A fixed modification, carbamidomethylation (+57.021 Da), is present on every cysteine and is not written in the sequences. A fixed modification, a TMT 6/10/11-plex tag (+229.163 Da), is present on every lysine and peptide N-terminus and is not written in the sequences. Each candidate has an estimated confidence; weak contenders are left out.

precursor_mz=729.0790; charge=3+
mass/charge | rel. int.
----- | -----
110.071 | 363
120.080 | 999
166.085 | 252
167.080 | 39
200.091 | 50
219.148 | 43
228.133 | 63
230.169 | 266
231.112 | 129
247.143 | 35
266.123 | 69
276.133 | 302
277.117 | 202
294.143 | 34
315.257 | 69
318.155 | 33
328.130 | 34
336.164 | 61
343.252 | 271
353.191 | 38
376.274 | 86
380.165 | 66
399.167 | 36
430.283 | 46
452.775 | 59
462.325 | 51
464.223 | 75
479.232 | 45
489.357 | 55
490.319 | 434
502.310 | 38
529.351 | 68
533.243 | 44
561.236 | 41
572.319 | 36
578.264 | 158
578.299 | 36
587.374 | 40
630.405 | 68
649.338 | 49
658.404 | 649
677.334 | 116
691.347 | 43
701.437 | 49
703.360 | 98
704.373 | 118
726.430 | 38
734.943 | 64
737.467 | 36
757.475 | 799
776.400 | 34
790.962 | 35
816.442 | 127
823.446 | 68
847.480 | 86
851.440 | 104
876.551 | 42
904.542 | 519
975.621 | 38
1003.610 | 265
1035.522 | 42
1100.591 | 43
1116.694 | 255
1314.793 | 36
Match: LFPAVFVLPTHQNVVQF (high)
Modifications: only the fixed ones
Theoretical neutral mass: 2184.2298 Da
Precursor mass error: -6.7 ppm
Bond coverage: 13 of 16
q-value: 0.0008
Precursor neutral mass: 2184.215 Da
Termini: one end was not made by the enzyme
Order not fixed by the main ion series: P9-T10, Q12-N13
Marked peaks:
166.085,y1+
294.143,y2+
343.252,b1+
490.319,b2+
587.374,b3+
658.404,b4+
757.475,b5+
904.542,b6+
1003.610,b7+
1116.694,b8+
1314.793,b10+
726.430,b11++
847.480,b13++
276.133,y2-H2O+
277.117,y2-NH3+
315.257,a1+
462.325,a2+
876.551,a6+
975.621,a7+
219.148,VF-CO internal
228.133,VQ internal
247.143,VF internal
266.123,HQ internal
318.155,PTH-H2O internal
336.164,PTH internal
380.165,HQN internal
464.223,PTHQ internal
479.232,HQNV internal
578.264,PTHQN internal
677.334,PTHQNV internal
110.071,immonium H
120.080,immonium F
230.169,whole tag

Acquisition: Proteins were digested with trypsin. The data were collected using HCD fragmentation.